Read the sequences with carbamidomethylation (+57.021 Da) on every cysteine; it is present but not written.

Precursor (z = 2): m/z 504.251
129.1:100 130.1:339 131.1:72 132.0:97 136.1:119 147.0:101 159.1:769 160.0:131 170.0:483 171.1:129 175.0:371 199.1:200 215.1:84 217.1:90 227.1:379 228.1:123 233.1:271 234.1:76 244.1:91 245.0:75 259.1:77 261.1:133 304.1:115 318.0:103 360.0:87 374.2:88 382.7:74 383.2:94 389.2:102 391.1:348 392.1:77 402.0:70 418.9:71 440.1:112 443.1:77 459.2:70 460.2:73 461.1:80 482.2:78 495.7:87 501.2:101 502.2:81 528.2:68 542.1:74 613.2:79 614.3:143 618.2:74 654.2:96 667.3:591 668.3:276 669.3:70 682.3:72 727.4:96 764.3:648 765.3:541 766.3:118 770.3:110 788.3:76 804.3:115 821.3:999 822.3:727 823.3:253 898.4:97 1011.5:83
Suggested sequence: WGPYLSER
How sure: confident, 99%
Modified residues: none | Explained intensity: 33% | Backbone bonds with an ion: 6 of 7 | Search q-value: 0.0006 | Source protein: Uncharacterized protein (Tery_1943, Q113X7) | Order taken from the database: Y4-L5
Peak identities: imm(Y) 136.1; y1 175.0; b2 244.1; y2 304.1; y6(2+) 382.7; y3 391.1; y3 13C 392.1; y5 667.3; y5 13C 668.3; y6 764.3; y7-NH3 804.3; y7 821.3

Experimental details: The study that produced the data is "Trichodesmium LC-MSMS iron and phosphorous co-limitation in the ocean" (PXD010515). Biological source: Trichodesmium erythraeum IMS101. Enzyme used for proteolysis: trypsin. The instrument used was Orbitrap Fusion. Fragments were measured at unit resolution, so match them within 0.5 m/z.